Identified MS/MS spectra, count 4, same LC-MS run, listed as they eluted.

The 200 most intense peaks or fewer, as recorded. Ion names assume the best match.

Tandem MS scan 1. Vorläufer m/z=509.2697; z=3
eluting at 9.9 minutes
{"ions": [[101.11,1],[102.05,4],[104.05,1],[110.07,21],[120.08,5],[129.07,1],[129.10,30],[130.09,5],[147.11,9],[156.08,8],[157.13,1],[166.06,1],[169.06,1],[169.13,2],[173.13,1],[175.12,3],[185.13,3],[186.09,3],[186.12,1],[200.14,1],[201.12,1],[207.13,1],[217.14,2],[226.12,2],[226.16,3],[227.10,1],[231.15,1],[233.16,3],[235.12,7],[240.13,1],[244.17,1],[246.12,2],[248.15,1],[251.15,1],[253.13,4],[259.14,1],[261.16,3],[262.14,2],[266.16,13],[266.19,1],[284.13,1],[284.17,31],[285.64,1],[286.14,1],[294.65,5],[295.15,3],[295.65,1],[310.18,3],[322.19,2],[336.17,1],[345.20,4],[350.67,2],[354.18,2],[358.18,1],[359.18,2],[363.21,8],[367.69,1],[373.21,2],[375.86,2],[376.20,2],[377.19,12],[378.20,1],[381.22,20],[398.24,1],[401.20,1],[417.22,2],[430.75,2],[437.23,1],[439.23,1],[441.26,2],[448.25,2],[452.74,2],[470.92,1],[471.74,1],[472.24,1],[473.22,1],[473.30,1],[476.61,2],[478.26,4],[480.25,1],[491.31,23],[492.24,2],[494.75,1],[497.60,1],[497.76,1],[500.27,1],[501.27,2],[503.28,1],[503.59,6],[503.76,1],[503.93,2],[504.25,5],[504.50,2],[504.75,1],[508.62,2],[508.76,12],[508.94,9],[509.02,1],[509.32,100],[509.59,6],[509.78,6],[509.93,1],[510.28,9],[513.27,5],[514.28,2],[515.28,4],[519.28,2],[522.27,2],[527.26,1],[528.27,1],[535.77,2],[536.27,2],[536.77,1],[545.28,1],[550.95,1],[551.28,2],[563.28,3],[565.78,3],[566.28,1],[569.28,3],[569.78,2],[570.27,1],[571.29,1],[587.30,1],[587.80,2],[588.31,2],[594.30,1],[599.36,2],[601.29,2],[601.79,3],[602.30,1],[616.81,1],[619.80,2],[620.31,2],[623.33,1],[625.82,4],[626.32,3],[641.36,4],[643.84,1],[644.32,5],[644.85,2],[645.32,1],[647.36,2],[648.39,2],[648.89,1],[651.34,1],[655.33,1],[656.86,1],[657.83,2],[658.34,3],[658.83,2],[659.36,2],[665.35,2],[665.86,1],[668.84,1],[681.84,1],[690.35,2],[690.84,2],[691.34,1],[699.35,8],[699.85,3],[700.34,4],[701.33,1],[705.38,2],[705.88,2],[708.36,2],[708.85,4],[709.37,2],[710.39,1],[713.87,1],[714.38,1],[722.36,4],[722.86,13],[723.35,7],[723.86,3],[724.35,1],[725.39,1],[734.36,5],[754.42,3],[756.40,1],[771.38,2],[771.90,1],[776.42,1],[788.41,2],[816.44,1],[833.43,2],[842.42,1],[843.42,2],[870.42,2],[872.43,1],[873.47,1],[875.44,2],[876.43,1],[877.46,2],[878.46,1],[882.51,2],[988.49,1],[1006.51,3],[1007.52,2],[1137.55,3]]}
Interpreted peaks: 147.11 is y1 +K, 262.14 is y2 +D, 519.28 is y4 +EK, 647.36 is y5 +K, 776.42 is y6 +E, 877.46 is y7 +T, 439.23 is y7++, 1006.51 is y8 +E, 503.76 is y8++, 1137.55 is y9 +M, 569.28 is y9++, 625.82 is y10++ +L, 699.35 is y11++ +F, 690.35 is b11++, 129.10 is y1-H2O, 130.09 is y1-NH3, 373.21 is y3-NH3, 501.27 is y4-H2O, 988.49 is y8-H2O, 494.75 is y8-H2O++, 616.81 is y10-H2O++, 259.14 is b2-NH3, 186.12 is b3-H2O++, 681.84 is b11-NH3++, 101.11 is a1, 503.28 is p-H2O+++, 503.59 is p-NH3+++, 102.05 is imm. E, 104.05 is imm. M, 120.08 is imm. F, 503.93 is p-NH3+++ M+1, 569.78 is y9++ M+1, 626.32 is y10++ M+1, 690.84 is b11++ M+1, 699.85 is y11++ M+1, 1007.52 is y8 M+1
Putative peptide: KFLMETEKEKDK
How sure: 0.90
Close rivals: none in contention
Monoisotopic mass: 1524.7858 Da; Bond coverage: 10 of 11; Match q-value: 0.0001; Protein: Uncharacterized protein (Amuc_1910, B2UNK8); Location: 77-88; Species: Akkermansia muciniphila

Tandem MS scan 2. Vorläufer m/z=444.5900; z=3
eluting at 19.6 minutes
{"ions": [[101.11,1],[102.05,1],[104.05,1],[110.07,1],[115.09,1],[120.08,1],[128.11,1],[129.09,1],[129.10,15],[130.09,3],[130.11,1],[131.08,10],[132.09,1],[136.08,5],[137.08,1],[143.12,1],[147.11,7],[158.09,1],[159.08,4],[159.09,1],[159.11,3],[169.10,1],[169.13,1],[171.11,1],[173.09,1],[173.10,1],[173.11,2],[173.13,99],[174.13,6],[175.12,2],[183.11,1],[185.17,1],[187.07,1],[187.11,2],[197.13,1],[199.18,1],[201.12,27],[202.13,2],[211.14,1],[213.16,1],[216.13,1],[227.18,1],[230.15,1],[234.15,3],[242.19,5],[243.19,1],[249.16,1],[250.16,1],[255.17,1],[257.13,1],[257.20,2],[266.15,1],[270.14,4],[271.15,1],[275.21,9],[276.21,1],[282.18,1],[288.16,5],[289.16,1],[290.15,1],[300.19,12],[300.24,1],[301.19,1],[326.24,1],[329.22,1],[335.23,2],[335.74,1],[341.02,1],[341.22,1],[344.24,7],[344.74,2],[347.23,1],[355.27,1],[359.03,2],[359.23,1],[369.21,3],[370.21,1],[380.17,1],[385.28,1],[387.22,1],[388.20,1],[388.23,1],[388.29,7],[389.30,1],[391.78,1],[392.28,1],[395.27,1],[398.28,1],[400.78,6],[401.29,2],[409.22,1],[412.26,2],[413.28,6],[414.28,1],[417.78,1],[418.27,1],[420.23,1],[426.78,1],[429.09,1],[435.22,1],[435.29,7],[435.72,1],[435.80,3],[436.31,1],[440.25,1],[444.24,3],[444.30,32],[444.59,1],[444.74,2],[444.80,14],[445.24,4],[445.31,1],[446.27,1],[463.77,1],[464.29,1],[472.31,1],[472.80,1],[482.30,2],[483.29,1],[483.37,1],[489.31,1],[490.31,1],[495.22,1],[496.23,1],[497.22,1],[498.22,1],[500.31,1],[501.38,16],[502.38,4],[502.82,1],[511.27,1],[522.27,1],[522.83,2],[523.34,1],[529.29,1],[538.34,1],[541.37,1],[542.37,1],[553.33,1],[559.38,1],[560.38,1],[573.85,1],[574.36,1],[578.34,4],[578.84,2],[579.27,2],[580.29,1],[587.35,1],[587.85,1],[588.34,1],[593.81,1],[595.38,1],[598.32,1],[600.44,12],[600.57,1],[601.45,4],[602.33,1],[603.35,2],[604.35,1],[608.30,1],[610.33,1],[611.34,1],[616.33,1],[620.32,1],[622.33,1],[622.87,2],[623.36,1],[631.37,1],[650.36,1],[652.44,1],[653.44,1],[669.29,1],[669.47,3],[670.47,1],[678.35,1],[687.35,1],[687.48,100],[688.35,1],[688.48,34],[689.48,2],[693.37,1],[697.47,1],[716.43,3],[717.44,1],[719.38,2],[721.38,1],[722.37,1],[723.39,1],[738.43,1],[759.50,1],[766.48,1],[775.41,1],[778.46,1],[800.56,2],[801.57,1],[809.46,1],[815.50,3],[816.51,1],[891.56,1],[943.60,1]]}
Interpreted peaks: 147.11 is y1 +K, 234.15 is y2 +S, 347.23 is y3 +I, 418.27 is y4 +A, 489.31 is y5 +A, 603.35 is y6 +N, 716.43 is y7 +I, 815.50 is y8 +V, 943.60 is y9 +K, 472.31 is y9++, 522.83 is y10++ +T, 587.35 is y11++ +E, 622.87 is y12++ +A, 159.08 is b2 +SA, 616.33 is b6, 129.10 is y1-H2O, 130.09 is y1-NH3, 216.13 is y2-H2O, 329.22 is y3-H2O, 201.12 is y4-NH3++, 578.34 is y11-H2O++, 598.32 is b6-H2O, 131.08 is a2, 444.59 is p+++, 101.11 is imm. K, 102.05 is imm. E, 130.11 is y1-H2O M+1, 132.09 is a2 M+1, 490.31 is y5 M+1, 578.84 is y11-H2O++ M+1, 587.85 is y11++ M+1, 604.35 is y6 M+1, 623.36 is y12++ M+1, 717.44 is y7 M+1, 816.51 is y8 M+1
Putative peptide: SAETKVINAAISK
How sure: 0.99
Close rivals: none in contention
Monoisotopic mass: 1330.7456 Da; Bond coverage: 12 of 12; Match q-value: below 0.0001; Protein: Uncharacterized protein (Amuc_1910, B2UNK8); Location: 45-57; Species: Akkermansia muciniphila
Probable second peptide in the scan: SLSVLLKK/2 at m/z 444.30, with 275.21 is y2, 288.16 is b3, 387.22 is b4, 388.29 is y3, 501.38 is y4, 600.44 is y5, 687.48 is y6, 800.56 is y7

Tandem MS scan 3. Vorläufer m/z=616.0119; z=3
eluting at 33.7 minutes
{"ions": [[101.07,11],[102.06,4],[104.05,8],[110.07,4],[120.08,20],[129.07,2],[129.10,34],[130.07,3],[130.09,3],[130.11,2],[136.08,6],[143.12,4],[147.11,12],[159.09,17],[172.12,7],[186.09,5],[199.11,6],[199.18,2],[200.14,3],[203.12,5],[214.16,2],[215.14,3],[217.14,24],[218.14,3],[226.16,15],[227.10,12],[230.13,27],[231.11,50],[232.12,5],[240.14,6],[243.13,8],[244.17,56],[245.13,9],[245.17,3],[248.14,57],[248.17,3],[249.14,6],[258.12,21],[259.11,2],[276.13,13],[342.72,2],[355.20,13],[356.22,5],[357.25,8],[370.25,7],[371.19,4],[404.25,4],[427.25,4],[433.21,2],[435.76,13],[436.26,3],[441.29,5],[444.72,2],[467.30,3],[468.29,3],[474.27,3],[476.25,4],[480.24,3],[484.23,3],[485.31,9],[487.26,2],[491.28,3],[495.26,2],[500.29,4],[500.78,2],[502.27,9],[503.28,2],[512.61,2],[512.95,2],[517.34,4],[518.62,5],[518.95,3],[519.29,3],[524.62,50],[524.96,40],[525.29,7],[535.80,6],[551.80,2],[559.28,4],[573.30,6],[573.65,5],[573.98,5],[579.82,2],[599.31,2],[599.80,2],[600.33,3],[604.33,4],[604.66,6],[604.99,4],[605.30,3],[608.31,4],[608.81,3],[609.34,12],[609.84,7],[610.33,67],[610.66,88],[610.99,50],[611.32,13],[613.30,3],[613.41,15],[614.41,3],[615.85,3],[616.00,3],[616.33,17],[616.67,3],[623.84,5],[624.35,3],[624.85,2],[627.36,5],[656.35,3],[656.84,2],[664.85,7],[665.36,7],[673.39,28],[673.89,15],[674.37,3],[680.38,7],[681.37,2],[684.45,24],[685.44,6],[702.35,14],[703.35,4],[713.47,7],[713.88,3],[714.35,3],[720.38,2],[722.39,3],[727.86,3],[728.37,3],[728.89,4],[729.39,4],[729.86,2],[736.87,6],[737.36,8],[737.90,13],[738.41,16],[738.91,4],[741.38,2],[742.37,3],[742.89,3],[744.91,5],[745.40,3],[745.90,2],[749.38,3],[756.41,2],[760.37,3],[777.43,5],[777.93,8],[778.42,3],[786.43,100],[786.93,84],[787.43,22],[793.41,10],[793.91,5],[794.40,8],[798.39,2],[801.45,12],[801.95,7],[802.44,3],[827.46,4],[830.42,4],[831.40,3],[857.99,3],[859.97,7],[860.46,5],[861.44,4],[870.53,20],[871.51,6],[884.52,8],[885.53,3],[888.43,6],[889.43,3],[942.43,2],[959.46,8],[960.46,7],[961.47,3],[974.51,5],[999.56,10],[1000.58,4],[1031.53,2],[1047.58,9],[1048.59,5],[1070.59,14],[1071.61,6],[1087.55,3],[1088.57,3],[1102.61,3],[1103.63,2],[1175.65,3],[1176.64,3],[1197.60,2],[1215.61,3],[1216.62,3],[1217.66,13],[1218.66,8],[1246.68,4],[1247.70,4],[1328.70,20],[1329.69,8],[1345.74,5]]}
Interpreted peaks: 147.11 is y1 +K, 404.25 is y3 +KE, 517.34 is y4 +L, 713.47 is y6 +PV, 884.52 is y8 +GN, 1047.58 is y9 +Y, 1175.65 is y10 +Q, 1246.68 is y11 +A, 623.84 is y11++, 680.38 is y12++ +I, 744.91 is y13++ +E, 801.45 is y14++ +L, 857.99 is y15++ +L, 245.13 is b2 +ML, 487.26 is b4 +LE, 600.33 is b5 +I, 129.10 is y1-H2O, 130.09 is y1-NH3, 579.82 is y10-NH3++, 777.43 is b14-NH3++, 217.14 is a2, 610.33 is p-NH3+++, 101.07 is imm. Q, 102.06 is imm. E, 104.05 is imm. M, 136.08 is imm. Y, 130.11 is y1-H2O M+1, 218.14 is a2 M+1, 610.66 is p-NH3+++ M+1, 610.99 is p-NH3+++ M+2, 611.32 is p-NH3+++ M+3, 624.35 is y11++ M+1, 624.85 is y11++ M+2, 777.93 is b14-NH3++ M+1, 801.95 is y14++ M+1, 885.53 is y8 M+1
Putative peptide: MLLEIAQYGNPVLKEK
How sure: 0.99
Close rivals: none in contention
Monoisotopic mass: 1845.0070 Da; Bond coverage: 12 of 15; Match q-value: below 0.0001; Protein: Peptide deformylase (def, B2UN70); Location: 1-16; Species: Akkermansia muciniphila
Probable second peptide in the scan: QFPEKFAEWAKQLPK/3 at m/z 616.34, with 244.17 is y2, 276.13 is b2, 485.31 is y4, 613.41 is y5, 999.56 is y8, 1070.59 is y9, 1217.66 is y10

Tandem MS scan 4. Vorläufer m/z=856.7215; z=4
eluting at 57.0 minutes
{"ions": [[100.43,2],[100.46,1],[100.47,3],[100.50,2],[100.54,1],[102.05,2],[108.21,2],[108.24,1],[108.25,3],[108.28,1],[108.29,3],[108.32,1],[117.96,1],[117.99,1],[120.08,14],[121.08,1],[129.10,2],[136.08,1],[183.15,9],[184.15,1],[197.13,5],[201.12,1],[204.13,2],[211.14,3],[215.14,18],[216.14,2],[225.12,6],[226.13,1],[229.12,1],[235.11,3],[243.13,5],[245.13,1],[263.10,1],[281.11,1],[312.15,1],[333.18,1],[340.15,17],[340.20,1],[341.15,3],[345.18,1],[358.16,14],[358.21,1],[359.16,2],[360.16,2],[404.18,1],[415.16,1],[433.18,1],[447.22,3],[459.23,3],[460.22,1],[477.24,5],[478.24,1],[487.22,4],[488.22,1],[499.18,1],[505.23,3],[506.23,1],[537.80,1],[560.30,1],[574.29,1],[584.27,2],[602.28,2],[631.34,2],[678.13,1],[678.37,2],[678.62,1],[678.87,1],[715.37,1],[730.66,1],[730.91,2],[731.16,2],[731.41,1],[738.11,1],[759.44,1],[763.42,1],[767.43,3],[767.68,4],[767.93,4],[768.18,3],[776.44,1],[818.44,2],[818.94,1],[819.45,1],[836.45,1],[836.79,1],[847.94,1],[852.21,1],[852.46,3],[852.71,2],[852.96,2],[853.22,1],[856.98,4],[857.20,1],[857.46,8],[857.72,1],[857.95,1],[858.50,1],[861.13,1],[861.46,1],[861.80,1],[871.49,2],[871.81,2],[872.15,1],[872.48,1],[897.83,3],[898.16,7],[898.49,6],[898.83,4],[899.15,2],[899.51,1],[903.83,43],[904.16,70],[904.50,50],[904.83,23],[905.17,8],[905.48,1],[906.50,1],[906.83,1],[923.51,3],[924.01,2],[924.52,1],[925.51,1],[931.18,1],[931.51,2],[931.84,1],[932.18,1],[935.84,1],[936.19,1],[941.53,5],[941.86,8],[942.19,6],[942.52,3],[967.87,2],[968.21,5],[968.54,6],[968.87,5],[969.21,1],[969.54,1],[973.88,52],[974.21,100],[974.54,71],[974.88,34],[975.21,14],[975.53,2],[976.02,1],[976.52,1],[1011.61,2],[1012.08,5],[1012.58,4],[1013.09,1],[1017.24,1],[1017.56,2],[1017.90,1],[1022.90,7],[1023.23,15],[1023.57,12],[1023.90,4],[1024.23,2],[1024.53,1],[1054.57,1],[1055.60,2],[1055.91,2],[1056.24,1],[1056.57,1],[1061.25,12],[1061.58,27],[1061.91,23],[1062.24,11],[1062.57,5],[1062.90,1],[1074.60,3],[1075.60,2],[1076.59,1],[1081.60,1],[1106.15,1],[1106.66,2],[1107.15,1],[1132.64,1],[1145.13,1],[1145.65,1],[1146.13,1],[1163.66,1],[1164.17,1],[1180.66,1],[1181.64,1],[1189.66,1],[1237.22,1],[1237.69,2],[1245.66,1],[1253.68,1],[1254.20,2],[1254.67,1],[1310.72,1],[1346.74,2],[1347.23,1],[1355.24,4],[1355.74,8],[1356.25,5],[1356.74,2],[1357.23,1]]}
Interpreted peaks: 204.13 is y2 +GK, 333.18 is y3 +E, 447.22 is y4 +N, 560.30 is y5 +I, 631.34 is y6 +A, 759.44 is y7 +K, 858.50 is y8 +V, 1074.60 is y10 +CI, 537.80 is y10++, 1106.15 is y20++, 1163.66 is y21++ +D, 852.46 is y23+++ +ND, 871.49 is y24+++ +G, 1355.24 is y25++ +P, 903.83 is y25+++, 941.53 is y26+++ +I, 973.88 is y27+++ +P, 1022.90 is y28+++ +F, 767.43 is y28++++, 1061.25 is y29+++ +D, 243.13 is b2 +EI, 358.16 is b3 +D, 505.23 is b4 +F, 602.28 is b5 +P, 715.37 is b6 +I, 1061.58 is b19++, 129.10 is y1-H2O, 1012.08 is y18-H2O++, 1346.74 is y25-NH3++, 225.12 is b2-H2O, 340.15 is b3-H2O, 487.22 is b4-H2O, 584.27 is b5-H2O, 102.05 is a1, 215.14 is a2, 477.24 is a4, 852.21 is p-H2O++++, 183.15 is int(PI-CO), 201.12 is int(SI), 211.14 is int(PI), 229.12 is int(ID), 235.11 is int(DF-CO), 245.13 is int(FP), 263.10 is int(DF), 358.21 is int(FPI), 360.16 is int(DFP), 499.18 is int(PGNDD), 120.08 is imm. F, 121.08 is imm. F M+1, 184.15 is int(PI-CO) M+1, 216.14 is a2 M+1, 226.13 is b2-H2O M+1, 341.15 is b3-H2O M+1, 359.16 is b3 M+1, 478.24 is a4 M+1, 488.22 is b4-H2O M+1, 506.23 is b4 M+1, 767.68 is y28++++ M+1, 767.93 is y28++++ M+2, 768.18 is y28++++ M+3, 904.16 is y25+++ M+1, 904.50 is y25+++ M+2, 904.83 is y25+++ M+3, 941.86 is y26+++ M+1, 942.19 is y26+++ M+2, 942.52 is y26+++ M+3, 974.21 is y27+++ M+1, 974.54 is y27+++ M+2, 974.88 is y27+++ M+3, 1012.58 is y18-H2O++ M+1, 1013.09 is y18-H2O++ M+2, 1023.23 is y28+++ M+1, 1023.57 is y28+++ M+2, 1023.90 is y28+++ M+3, 1075.60 is y10 M+1, 1106.66 is y20++ M+1, 1107.15 is y20++ M+2, 1164.17 is y21++ M+1, 1347.23 is y25-NH3++ M+1, 1355.74 is y25++ M+1, 1356.25 is y25++ M+2, 1356.74 is y25++ M+3
Putative peptide: EIDFPIPGNDDAVRSIRLILDCIVKAINEGK
How sure: 0.90
Close rivals: none in contention
Monoisotopic mass: 3422.8232 Da; Bond coverage: 18 of 30; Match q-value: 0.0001; Protein: Small ribosomal subunit protein uS2 (rpsB, B2UPX6); Location: 195-225; Species: Akkermansia muciniphila

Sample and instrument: The sample was obtained from Akkermansia muciniphila ATCC BAA-835. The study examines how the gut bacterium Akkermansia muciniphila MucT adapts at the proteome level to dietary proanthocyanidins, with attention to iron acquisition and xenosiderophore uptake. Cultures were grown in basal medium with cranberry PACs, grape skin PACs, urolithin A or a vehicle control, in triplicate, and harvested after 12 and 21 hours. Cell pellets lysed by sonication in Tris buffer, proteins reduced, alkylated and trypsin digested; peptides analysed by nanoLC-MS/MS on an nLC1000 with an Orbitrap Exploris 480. Conditions of this sample: strain: MucT (ATCC BAA-835); material: cells; medium: basal medium; treatment: vehicle control; time: 12 h. Digestion protease: trypsin. Instrument: Orbitrap Exploris 480; fragmentation: HCD.